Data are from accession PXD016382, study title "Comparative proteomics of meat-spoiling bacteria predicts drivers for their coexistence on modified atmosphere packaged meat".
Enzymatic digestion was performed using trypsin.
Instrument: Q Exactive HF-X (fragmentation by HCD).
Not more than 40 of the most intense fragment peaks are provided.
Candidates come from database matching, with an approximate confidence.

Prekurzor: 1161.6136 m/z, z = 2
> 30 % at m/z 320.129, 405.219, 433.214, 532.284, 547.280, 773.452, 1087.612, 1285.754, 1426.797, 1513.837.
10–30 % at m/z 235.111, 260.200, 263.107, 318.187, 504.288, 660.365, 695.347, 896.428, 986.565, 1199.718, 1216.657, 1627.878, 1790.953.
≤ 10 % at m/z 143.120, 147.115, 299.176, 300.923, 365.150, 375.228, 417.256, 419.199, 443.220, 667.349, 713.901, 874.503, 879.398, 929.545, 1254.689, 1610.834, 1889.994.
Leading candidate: DFGIVYNSPLETGGVLIGDDIK
Posterior probability: 0.99
Modified residues: none | Molecular formula: C105H164N24O35 | Calculated mass: 2321.1791 Da | Order not fixed by the main ion series: D1-F2, P9-L10, G14-V15, G18-D19
Marked peaks: 320.129 [b3], 433.214 [b4], 1426.797 [y14], 547.280 [y5], 405.219 [a4], 532.284 [b5], 773.452 [y7], 1513.837 [y15], 1087.612 [y11], 986.565 [y10], 1627.878 [y16], 660.365 [y6], 263.107 [b2], 1790.953 [y17], 260.200 [y2], 1216.657 [y12], 896.428 [b8], 695.347 [b6], 235.111 [a2], 318.187 [FGI internal], 504.288 [a5], 929.545 [y9], 147.115 [y1], 375.228 [y3], 713.901 [y14++], 1610.834 [y16-NH3], 417.256 [FGIV internal], 879.398 [b8-NH3], 365.150 [YNS internal], 1889.994 [y18]